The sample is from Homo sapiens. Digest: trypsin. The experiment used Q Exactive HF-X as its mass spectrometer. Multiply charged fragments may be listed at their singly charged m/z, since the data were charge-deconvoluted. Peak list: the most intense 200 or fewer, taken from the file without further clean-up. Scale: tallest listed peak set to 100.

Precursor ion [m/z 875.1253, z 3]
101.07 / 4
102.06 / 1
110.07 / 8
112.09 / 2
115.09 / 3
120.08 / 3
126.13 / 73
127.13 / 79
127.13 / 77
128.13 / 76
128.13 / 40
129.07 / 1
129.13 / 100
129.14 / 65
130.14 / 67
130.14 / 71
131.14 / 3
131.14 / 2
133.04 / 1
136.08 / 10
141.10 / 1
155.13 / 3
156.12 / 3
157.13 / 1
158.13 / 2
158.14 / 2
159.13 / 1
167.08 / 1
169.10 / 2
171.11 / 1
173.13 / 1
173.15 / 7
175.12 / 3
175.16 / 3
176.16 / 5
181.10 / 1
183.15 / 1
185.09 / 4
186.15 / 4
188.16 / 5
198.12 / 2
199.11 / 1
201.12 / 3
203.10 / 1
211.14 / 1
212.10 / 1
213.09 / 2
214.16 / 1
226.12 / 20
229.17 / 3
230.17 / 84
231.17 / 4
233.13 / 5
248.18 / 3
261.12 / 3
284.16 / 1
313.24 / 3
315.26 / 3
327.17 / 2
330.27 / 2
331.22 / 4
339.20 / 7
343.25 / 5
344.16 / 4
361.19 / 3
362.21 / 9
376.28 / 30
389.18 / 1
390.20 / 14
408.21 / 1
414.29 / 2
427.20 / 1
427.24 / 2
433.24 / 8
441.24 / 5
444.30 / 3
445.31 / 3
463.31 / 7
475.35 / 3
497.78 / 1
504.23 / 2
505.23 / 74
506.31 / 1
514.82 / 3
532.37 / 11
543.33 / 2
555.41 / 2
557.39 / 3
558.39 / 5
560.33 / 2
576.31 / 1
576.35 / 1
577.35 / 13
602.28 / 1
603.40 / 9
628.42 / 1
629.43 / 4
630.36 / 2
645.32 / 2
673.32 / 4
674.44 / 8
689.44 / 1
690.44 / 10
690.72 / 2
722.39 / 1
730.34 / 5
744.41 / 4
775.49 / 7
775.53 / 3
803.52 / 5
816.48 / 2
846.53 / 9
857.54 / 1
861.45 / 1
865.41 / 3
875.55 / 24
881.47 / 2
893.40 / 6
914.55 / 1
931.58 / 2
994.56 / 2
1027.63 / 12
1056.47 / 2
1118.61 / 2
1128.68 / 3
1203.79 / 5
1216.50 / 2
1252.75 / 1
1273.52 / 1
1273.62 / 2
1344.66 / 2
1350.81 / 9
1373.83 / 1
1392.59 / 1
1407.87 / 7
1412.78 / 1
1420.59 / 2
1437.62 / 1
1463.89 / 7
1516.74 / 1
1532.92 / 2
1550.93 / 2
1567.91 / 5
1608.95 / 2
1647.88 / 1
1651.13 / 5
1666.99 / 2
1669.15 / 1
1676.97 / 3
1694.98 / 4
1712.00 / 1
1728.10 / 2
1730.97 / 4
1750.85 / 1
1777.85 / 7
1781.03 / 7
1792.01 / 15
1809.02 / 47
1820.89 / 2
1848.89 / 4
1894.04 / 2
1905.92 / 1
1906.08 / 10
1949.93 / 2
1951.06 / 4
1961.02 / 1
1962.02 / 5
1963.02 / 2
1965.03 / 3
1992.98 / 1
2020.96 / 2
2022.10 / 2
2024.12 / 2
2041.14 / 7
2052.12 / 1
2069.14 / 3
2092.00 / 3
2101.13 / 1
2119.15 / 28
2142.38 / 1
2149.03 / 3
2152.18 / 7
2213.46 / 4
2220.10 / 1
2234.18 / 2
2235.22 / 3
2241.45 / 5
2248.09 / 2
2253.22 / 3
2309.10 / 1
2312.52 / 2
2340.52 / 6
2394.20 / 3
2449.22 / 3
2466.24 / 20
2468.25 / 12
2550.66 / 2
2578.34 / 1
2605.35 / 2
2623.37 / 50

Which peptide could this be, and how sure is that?
(tmt)-C(cam)DPAGYYC(cam)GFK(tmt)ATAAGVK(tmt)
Estimated probability: 99%
Other candidates: -

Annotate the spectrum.
120.08 → immonium F
126.13 → reporter
127.13 → reporter
127.13 → reporter
128.13 → reporter
128.13 → reporter
129.13 → reporter
129.14 → reporter
130.14 → reporter
130.14 → reporter
131.14 → reporter
131.14 → reporter
133.04 → immonium C(cam)
136.08 → immonium Y
226.12 → PAG internal
230.17 → intact tag
231.17 → intact tag M+1
362.21 → a1
376.28 → y1
389.18 → PAGY internal
390.20 → b1
475.35 → y2
505.23 → b2
532.37 → y3
602.28 → b3
603.40 → y4
645.32 → a4
673.32 → b4
674.44 → y5
722.39 → C(cam)GFK(tmt) internal
730.34 → b5
775.49 → y6
846.53 → y7
865.41 → a6
893.40 → b6
1056.47 → b7
1203.79 → y8
1216.50 → b8
1273.52 → b9
1392.59 → a10
1407.87 → y10
1420.59 → b10
1567.91 → y11
1730.97 → y12
1777.85 → b11
1820.89 → a12
1848.89 → b12
1894.04 → y13
1949.93 → b13
1951.06 → y14
1992.98 → a14
2020.96 → b14
2022.10 → y15
2092.00 → b15
2101.13 → y16-H2O
2119.15 → y16
2149.03 → b16
2220.10 → a17
2234.18 → y17
2248.09 → b17
2623.37 → p

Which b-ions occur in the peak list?
b1, b2, b3, b4, b5, b6, b7, b8, b9, b10, b11, b12, b13, b14, b15, b16 and b17.

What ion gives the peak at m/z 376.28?
m/z 376.28: y1, the last residue (K), charge 1+.